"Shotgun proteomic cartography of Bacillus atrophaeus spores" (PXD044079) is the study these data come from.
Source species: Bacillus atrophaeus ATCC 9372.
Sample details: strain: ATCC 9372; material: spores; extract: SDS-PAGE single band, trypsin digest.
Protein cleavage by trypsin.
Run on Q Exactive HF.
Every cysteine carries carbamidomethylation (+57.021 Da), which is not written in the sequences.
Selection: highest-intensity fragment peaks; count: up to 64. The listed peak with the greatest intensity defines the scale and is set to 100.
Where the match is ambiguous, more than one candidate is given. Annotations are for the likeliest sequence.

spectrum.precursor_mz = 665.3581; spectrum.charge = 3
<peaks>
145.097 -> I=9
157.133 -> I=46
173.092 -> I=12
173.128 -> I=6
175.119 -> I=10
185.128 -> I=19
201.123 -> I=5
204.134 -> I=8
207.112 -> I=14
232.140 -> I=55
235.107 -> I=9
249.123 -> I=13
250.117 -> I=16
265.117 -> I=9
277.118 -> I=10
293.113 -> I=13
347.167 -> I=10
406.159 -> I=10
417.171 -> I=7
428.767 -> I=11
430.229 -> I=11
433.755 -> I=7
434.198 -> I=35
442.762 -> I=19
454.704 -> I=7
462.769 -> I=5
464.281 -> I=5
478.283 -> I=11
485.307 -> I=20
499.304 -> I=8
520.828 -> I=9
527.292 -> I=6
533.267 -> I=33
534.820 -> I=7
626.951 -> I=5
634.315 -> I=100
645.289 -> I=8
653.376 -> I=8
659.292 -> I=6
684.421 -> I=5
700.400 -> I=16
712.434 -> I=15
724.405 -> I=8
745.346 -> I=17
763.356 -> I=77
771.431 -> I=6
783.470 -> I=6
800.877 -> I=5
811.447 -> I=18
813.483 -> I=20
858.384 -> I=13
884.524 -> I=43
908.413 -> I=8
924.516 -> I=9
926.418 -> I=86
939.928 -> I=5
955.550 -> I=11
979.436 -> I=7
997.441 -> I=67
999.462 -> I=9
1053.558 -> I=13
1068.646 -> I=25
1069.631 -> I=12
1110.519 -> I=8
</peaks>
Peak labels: {"175.119": "y1", "232.140": "y2", "347.167": "y3", "434.198": "y4", "533.267": "y5", "634.315": "y6", "763.356": "y7", "926.418": "y8", "185.128": "b2", "712.434": "b7", "813.483": "b8", "884.524": "b9", "442.762": "b9++", "499.304": "b10++", "1068.646": "b11", "534.820": "b11++", "417.171": "y4-NH3", "745.346": "y7-H2O", "908.413": "y8-H2O", "454.704": "y8-H2O++", "433.755": "b9-H2O++", "157.133": "a2", "145.097": "internal TA-CO", "173.092": "internal TA", "173.128": "internal VT-CO", "201.123": "internal VT", "207.112": "internal AY-CO", "235.107": "internal AY", "265.117": "internal YE-CO", "293.113": "internal YE", "485.307": "internal LKDK"}
Sequence: ALKDKGVTAIAYETVSDGR (confident)
Chemical formula: C86H144N24O30
Monoisotopic mass: 1993.0480 Da
Error: +2.2 ppm
Cleavages seen: 13 of 18
Organism: Bacillus atrophaeus
Order taken from the database: A1-L2, K3-V7